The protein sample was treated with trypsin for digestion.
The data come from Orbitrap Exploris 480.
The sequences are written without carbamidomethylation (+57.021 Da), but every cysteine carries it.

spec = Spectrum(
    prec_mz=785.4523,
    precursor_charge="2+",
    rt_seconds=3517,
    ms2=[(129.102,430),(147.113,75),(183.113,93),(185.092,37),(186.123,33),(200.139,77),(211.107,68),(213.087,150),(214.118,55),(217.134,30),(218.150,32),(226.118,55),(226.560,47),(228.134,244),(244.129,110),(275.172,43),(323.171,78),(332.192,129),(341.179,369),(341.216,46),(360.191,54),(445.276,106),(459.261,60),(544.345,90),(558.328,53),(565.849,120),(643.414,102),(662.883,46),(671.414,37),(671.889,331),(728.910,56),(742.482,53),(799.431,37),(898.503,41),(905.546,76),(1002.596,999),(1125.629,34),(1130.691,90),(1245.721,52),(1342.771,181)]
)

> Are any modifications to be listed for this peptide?
No reportable modification.

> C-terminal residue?
Lysine (K).

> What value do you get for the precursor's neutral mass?
The expression (m/z − 1.00728) × 2 evaluates to 1568.890 Da.

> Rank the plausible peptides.
1. LNPDKPYVVVLGGAK 0.99

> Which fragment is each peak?
1002.596: y10, 129.102: y1-H2O, 341.179: int(PDK), 671.889: y13^2, 228.134: b2, 1342.771: y13, 213.087: int(PD), 332.192: y4, 565.849: y11^2, 244.129: int(DK), 445.276: y5, 643.414: y7, 544.345: y6, 1130.691: y11, 200.139: a2, 905.546: y9, 147.113: y1, 211.107: b2-NH3, 459.261: int(PYVV), 728.910: y14^2, 360.191: int(PYV), 742.482: y8, 558.328: int(PYVVV), 1245.721: y12, 662.883: y13-H2O^2, 275.172: y3, 671.414: int(PYVVVL), 185.092: int(PD-CO), 1125.629: b10, 218.150: y2

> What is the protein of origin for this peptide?
Phosphoglycerate kinase (pgk, H9UA74), residues 183 to 197.

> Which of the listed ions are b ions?
b2 and b10.

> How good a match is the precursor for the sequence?
The error is -1.6 ppm relative to the theoretical m/z of 785.4536.

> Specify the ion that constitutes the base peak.
m/z 1002.596 is identified as y10, representing the last 10 residues (PYVVVLGGAK), charge 1+.